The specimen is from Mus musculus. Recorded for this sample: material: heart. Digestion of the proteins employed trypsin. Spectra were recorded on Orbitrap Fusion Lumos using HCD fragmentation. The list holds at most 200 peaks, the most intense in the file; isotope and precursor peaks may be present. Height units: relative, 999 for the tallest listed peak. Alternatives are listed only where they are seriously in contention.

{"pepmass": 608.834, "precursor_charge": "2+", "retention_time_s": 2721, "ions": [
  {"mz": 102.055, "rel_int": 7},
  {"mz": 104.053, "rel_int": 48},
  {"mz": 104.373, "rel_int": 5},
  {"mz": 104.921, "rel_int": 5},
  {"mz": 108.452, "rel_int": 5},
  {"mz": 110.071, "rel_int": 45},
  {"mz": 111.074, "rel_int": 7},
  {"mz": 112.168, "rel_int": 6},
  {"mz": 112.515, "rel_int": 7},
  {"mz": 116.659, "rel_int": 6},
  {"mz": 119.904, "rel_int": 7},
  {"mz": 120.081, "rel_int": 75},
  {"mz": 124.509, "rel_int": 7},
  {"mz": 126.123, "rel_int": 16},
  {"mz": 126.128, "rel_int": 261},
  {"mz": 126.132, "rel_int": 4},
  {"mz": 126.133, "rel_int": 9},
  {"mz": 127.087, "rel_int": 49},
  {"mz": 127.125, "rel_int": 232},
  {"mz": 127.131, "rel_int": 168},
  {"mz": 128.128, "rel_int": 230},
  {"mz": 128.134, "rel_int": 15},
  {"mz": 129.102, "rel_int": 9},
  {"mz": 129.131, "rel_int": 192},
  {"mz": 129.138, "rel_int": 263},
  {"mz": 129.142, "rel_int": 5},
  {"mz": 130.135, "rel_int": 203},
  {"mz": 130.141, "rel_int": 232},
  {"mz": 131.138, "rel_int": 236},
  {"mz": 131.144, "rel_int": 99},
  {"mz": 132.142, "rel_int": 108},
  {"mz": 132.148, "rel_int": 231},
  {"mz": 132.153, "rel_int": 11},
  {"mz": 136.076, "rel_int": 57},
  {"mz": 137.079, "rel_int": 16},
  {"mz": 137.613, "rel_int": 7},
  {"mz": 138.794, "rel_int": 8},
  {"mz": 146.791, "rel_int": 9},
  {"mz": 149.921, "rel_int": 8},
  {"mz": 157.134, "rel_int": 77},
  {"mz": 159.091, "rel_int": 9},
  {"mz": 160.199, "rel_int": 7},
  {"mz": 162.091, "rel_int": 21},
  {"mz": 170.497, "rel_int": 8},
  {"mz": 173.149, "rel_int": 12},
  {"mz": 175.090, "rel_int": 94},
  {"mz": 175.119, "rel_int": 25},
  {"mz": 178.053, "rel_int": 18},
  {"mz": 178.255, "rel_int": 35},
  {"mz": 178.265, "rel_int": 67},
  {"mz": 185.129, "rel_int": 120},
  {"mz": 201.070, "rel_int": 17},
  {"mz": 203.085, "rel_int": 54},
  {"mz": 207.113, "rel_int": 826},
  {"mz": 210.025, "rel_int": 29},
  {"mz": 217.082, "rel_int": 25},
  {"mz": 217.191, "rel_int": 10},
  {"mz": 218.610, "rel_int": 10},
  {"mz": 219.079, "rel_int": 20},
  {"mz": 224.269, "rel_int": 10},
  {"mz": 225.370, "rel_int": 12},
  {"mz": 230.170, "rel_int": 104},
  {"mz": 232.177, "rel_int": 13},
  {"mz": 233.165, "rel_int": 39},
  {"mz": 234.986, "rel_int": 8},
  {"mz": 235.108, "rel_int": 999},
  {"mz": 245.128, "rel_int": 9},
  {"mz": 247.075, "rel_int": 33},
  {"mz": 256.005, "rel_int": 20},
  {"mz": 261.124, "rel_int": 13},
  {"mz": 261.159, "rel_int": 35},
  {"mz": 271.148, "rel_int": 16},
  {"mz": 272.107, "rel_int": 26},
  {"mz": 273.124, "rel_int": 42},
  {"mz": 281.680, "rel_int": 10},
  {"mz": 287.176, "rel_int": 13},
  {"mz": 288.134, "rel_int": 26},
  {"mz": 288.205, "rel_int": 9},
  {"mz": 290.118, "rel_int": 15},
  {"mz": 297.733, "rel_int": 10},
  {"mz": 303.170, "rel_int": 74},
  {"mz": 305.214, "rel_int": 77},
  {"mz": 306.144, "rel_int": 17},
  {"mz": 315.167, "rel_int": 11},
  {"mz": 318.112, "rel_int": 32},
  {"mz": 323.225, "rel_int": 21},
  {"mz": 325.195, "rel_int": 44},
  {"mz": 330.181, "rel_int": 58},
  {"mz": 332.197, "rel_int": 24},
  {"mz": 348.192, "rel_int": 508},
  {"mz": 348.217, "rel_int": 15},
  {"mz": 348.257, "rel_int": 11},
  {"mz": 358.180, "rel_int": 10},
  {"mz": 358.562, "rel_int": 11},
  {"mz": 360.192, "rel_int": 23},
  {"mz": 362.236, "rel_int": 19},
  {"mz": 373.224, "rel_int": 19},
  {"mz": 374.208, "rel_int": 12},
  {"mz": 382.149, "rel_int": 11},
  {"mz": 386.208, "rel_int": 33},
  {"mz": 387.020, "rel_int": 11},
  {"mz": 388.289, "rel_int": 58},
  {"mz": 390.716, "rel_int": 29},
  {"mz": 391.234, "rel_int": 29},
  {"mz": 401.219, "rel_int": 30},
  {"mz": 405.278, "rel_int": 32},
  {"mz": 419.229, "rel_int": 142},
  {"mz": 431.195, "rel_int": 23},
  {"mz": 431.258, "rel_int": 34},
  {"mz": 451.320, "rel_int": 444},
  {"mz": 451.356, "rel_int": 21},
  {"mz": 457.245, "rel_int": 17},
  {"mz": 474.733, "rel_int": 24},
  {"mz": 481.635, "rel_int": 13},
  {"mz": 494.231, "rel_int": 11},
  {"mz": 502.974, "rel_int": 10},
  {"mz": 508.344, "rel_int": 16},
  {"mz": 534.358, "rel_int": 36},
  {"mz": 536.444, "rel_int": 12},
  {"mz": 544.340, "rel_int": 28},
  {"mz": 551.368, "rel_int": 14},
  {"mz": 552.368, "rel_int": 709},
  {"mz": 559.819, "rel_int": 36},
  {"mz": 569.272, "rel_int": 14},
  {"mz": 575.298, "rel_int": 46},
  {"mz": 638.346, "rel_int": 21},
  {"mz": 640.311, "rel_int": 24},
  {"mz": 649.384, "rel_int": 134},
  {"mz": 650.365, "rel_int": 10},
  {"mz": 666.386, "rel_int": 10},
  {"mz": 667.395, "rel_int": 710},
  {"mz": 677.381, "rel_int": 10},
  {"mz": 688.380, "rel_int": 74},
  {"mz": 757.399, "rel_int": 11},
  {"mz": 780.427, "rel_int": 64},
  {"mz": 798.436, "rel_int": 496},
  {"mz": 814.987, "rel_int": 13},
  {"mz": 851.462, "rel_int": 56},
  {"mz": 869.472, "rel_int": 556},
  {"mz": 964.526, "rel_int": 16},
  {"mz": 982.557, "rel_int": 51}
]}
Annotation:
451.320 y1 +K(+304.21)
552.368 y2 +T
667.395 y3 +D
798.436 y4 +M
869.472 y5 +A
982.557 y6 +I
235.108 b2 +SF
348.192 b3 +I
419.229 b4 +A
534.358 y2-H2O
649.384 y3-H2O
650.365 y3-NH3
780.427 y4-H2O
390.716 y4-H2O 2+
851.462 y5-H2O
330.181 b3-H2O
401.219 b4-H2O
207.113 a2
391.234 a4
157.134 int. IA-CO
175.090 int. AM-CO
185.129 int. IA
203.085 int. AM
217.082 int. DT
219.079 int. MD-CO
233.165 int. FI-CO
247.075 int. MD
261.159 int. FI
318.112 int. AMD
332.197 int. FIA
431.195 int. IAMD
104.053 imm. M
120.081 imm. F
305.214 cleaved tag
126.123 reporter ion
126.128 reporter ion
126.132 reporter ion
126.133 reporter ion
127.125 reporter ion
127.131 reporter ion
128.128 reporter ion
128.134 reporter ion
129.131 reporter ion
129.138 reporter ion
129.142 reporter ion
130.135 reporter ion
130.141 reporter ion
131.138 reporter ion
131.144 reporter ion
132.142 reporter ion
132.148 reporter ion
132.153 reporter ion
Proposed peptide: SFIAMDTK(+304.21)
Confidence in the match: 0.99
Formula: C48[13C]7H90N10[15N]2O16S
Calculated monoisotopic mass: 1215.6494 Da
Bonds covered: 6 of 7
Source protein: von Willebrand factor A domain-containing protein 8 (Vwa8, Q8CC88)
Neutral mass: 1215.653 Da